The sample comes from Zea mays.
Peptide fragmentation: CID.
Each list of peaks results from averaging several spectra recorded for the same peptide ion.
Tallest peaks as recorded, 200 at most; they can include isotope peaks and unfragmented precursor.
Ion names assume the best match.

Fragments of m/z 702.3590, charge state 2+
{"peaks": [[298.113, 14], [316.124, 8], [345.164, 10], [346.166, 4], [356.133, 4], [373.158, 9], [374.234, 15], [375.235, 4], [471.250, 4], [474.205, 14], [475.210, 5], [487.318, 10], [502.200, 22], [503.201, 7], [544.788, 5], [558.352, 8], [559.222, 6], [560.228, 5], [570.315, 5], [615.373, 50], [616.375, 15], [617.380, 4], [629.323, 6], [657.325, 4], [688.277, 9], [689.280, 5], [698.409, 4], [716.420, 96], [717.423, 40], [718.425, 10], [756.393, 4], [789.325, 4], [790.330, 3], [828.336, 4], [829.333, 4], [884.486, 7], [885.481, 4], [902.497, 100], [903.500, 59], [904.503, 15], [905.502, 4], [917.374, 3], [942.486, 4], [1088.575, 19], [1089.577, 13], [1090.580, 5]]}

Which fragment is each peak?
902.497 → y9
716.420 → y8
903.500 → y9 13C
615.373 → y7
717.423 → y8 13C
502.200 → b3
1088.575 → y10
374.234 → y4
904.503 → y9 13C2
616.375 → y7 13C
474.205 → a3
298.113 → b2-18
1089.577 → y10 13C
345.164 → internal WW-28
487.318 → y5
718.425 → y8 13C2
373.158 → internal WW
688.277 → b4
316.124 → b2
558.352 → y6
503.201 → b3 13C
884.486 → y9-18
475.210 → a3 13C
544.788 → y10^2
689.280 → b4 13C
1090.580 → y10 13C2
885.481 → y9-18 13C
617.380 → y7 13C2
789.325 → b5
828.336 → b6-18
375.235 → y4 13C
698.409 → y8-18
346.166 → internal WW-28 13C
905.502 → y9 13C3
829.333 → b6-18 13C
790.330 → b5 13C
917.374 → b7

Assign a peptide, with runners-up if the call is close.
[Acetyl]-SWWWTGAIGAVK
Match probability: 0.99
Could also be: none found

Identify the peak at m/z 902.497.
The signal at m/z 902.497 is annotated y9: the last 9 residues (WTGAIGAVK), charge 1+.